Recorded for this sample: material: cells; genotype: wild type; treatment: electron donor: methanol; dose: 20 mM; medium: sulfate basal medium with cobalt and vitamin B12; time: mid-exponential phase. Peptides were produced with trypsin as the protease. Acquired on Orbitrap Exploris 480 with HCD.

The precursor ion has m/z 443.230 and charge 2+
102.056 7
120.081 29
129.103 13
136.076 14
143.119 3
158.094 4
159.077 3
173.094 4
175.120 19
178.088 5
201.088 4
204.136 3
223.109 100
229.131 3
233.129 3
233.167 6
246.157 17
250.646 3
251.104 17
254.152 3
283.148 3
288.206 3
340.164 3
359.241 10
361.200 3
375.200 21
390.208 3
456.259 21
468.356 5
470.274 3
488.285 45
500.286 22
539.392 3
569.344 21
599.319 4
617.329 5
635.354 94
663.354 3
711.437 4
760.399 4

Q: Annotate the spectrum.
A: 102.056: imm(E) | 120.081: imm(F) | 136.076: imm(Y) | 158.094: y1-NH3 | 173.094: internal EA-CO | 175.120: y1 | 201.088: internal EA | 223.109: a2 | 229.131: y2-NH3 | 246.157: y2 | 251.104: b2 | 375.200: y3 | 470.274: y4-H2O | 488.285: y4 | 635.354: y5

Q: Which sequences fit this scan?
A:
- SYFLEAR, confident, 99%
Another precursor seems to contribute: KLLLAGDEEALR, 3+, precursor 443.26. Ions: 288.206: y2 | 359.241: y3 | 468.356: b4 | 539.392: b5 | 617.329: y5